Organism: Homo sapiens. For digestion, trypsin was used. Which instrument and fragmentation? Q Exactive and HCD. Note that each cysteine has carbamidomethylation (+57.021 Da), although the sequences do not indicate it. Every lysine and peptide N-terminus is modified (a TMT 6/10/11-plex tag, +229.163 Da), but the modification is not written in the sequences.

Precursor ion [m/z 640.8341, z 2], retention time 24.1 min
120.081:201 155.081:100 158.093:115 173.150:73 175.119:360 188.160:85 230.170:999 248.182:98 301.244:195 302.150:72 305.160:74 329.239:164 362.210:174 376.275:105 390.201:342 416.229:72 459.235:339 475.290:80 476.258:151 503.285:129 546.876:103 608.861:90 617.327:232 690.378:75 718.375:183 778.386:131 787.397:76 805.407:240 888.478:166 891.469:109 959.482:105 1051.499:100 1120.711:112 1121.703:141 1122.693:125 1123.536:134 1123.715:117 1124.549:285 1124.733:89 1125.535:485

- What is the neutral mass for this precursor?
  1279.654 Da, where the mass equals 2 times (m/z − 1.00728).

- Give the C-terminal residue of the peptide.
  R, that is, arginine.

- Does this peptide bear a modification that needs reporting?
  No, none.

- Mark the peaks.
  230.170 = intact tag, 175.119 = y1, 390.201 = b1, 459.235 = y4-NH3, 805.407 = b5, 617.327 = b3, 120.081 = immonium F, 718.375 = b4, 362.210 = a1, 476.258 = y4, 778.386 = y7, 503.285 = b2, 158.093 = y1-NH3, 891.469 = y8, 959.482 = b7, 155.081 = PG internal, 475.290 = a2, 787.397 = b5-H2O, 690.378 = a4, 305.160 = y2-NH3, 302.150 = PGF internal

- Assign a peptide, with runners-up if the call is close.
  1) CINTSPGFR	confident, 99%

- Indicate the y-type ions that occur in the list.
  y1, y4, y7 and y8.

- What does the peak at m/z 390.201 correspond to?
  mz=390.201; ion=b1; description=the first residue (C), charge 1+